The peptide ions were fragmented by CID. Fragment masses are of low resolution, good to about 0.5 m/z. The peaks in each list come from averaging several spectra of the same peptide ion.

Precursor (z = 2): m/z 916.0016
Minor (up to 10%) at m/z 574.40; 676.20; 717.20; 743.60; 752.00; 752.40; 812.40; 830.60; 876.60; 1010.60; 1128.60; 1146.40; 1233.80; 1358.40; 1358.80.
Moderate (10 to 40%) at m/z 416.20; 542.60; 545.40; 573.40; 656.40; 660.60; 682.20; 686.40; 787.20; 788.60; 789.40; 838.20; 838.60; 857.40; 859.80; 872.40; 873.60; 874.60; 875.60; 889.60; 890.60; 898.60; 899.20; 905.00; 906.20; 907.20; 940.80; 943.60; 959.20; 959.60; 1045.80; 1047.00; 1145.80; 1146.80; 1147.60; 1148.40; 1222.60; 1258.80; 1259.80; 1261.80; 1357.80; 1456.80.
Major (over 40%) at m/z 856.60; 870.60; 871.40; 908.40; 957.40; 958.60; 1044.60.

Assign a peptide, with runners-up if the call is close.
FQVVVLTSSPLDEQLR (99%)

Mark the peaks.
416.20  y3
545.40  y4
573.40  b5
574.40  b5 M+1
660.60  y5
686.40  b6
856.60  b8-H2O
857.40  b8-H2O M+1
870.60  y7
871.40  y7 M+1
874.60  b8
907.20  precursor-H2O++
943.60  b9-H2O
957.40  y8
958.60  y8 M+1
1044.60  y9
1128.60  y10-NH3
1145.80  y10
1258.80  y11
1357.80  y12
1456.80  y13

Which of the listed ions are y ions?
y3, y4, y5, y7, y8, y9, y10, y11, y12 and y13.

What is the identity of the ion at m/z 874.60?
Peak at m/z 874.60, assigned b8: the first 8 residues (FQVVVLTS), charge 1+.

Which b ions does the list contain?
b5, b6 and b8.